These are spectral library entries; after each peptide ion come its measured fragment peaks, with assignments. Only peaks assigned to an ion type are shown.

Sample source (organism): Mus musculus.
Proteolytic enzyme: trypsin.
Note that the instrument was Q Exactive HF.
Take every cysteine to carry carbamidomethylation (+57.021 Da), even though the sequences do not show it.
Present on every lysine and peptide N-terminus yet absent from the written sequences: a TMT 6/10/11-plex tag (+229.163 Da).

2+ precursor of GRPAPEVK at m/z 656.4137
102.06 4 E immonium
112.09 6 R-NH3 immonium
230.17 100 tag ion
287.19 13 b1
326.17 5 internal PEV
376.28 58 y1
415.30 5 a2
426.27 23 b2-NH3
443.29 39 b2
475.34 24 y2
583.39 7 a4
594.36 20 b4-NH3
611.38 5 b4
647.40 6 precursor-H2O^2
647.90 75 precursor-NH3^2
701.44 43 y4
772.48 8 y5
809.49 13 a6
820.45 14 b6-NH3
837.48 28 b6
869.53 38 y6
919.52 6 b7-NH3
936.55 7 b7
Estimated confidence: confident

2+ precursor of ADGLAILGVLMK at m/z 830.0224
157.13 2 internal LA-CO
185.13 2 internal LA
230.17 100 tag ion
242.15 3 internal GLA
270.18 6 internal LGV
273.21 13 a1
286.14 3 internal DGL
301.21 16 b1
355.23 3 internal GLAI
357.18 5 internal DGLA
376.28 45 y1
383.27 3 internal ILGV
416.24 53 b2
445.26 2 a3
473.26 35 b3
507.32 30 y2
558.35 36 a4
586.34 51 b4
620.40 28 y3
629.38 14 a5
657.38 95 b5
719.47 8 y4
742.47 11 a6
770.46 52 b6
776.49 29 y5
883.55 19 b7
889.58 23 y6
940.57 34 b8
1002.67 9 y7
1011.65 5 a9
1039.64 14 b9
1073.70 6 y8
1152.72 7 b10
1243.81 5 y10
1358.84 1 y11
Estimated confidence: confident

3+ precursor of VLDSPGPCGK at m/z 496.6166
133.04 5 C(cam) immonium
155.08 10 internal PG
229.12 3 internal LD
230.10 11 internal PC-CO
230.17 69 tag ion
258.09 5 internal PC
297.17 4 y3^2
301.24 24 a1
315.11 2 internal GPC
329.24 41 b1
345.69 14 y4^2
374.21 2 y5^2
376.28 28 y1
414.33 3 a2
433.30 75 y2
442.32 19 b2
557.35 100 b3
576.30 3 y3-NH3
593.33 66 y3
616.39 11 a4
626.37 16 b4-H2O
644.38 43 b4
690.38 16 y4
723.43 3 b5-H2O
741.44 5 b5
747.40 17 y5
770.46 4 a6
798.46 15 b6
Estimated confidence: confident

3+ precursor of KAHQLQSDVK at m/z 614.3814
110.07 16 H immonium
230.17 100 tag ion
294.22 12 b1^2
329.74 13 b2^2
376.28 46 y1
398.27 46 b3^2
462.30 73 b4^2
475.34 56 y2
518.84 14 b5^2
559.43 22 a1
582.87 14 b6^2
587.43 40 b1
658.47 6 b2
677.40 39 y4
683.90 24 b8^2
767.53 5 a3
788.44 12 y5-NH3
795.53 14 b3
805.46 19 y5
918.55 18 y6
1029.59 6 y7-NH3
1046.61 6 y7
Estimated confidence: confident

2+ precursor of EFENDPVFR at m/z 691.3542
102.06 1 E immonium
112.09 4 R-NH3 immonium
120.08 20 F immonium
157.11 1 y1-H2O
158.09 10 y1-NH3
169.13 16 internal PV-CO
175.12 35 y1
197.13 15 internal PV
219.15 1 internal VF-CO
230.08 1 internal ND
230.17 31 tag ion
247.14 1 internal VF
249.12 2 internal FE-CO
277.12 4 internal FE
305.16 19 y2-NH3
322.19 6 y2
331.22 12 a1
344.20 4 internal PVF
359.21 21 b1
404.23 4 y3-NH3
478.29 5 a2
500.30 1 y4-H2O
501.28 11 y4-NH3
506.19 1 internal FEND
506.28 10 b2
518.31 100 y4
607.33 5 a3
635.33 15 b3
721.37 3 a4
747.37 3 y6
749.37 10 b4
846.38 1 b5-H2O
847.37 3 b5-NH3
864.40 42 b5
1023.50 2 y8
Estimated confidence: confident